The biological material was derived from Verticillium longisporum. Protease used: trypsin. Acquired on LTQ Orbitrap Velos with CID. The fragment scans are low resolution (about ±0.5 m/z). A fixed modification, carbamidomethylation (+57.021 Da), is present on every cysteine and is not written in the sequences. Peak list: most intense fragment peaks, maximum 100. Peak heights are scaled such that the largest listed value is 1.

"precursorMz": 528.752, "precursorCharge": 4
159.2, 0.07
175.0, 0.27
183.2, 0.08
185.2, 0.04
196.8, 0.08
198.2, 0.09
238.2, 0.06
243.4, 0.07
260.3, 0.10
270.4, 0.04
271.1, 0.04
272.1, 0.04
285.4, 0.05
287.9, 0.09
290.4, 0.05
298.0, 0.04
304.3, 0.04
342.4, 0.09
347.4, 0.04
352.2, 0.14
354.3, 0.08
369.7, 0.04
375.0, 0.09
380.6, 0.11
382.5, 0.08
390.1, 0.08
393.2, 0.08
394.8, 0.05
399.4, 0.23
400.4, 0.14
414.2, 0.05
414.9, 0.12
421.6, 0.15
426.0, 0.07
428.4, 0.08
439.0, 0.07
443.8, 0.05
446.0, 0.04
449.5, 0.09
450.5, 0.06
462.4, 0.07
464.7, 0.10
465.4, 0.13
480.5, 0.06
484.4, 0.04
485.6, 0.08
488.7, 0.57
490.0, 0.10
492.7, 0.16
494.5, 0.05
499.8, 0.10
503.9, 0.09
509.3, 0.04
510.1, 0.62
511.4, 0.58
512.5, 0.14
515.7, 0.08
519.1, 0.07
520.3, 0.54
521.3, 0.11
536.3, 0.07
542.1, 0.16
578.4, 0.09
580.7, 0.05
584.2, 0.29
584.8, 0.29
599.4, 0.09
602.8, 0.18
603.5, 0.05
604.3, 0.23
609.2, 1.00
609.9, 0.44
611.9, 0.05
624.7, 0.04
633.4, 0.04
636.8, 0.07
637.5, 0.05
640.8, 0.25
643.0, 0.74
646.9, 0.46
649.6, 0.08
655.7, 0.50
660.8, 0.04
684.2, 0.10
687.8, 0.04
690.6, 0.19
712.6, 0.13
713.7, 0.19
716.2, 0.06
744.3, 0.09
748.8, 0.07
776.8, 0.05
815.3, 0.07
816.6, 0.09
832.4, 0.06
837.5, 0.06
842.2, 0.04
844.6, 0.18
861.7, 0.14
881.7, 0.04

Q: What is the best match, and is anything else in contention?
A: WTSDDKVINPNGWAESHR
P(correct): 0.99

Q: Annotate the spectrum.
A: 175.0 [y1]; 399.4 [y3]; 599.4 [y5]; 393.2 [y6²⁺]; 584.2 [y10²⁺]; 390.1 [y10³⁺]; 640.8 [y11²⁺]; 690.6 [y12²⁺]; 609.2 [y16³⁺]; 643.0 [y17³⁺]; 287.9 [b2]; 375.0 [b3]; 490.0 [b4]; 832.4 [b7]; 646.9 [b17³⁺]

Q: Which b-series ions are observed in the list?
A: b2, b3, b4, b7 and b17.

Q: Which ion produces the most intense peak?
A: m/z 609.2 corresponds to y16³⁺, i.e. the last 16 residues (SDDKVINPNGWAESHR), charge 3+.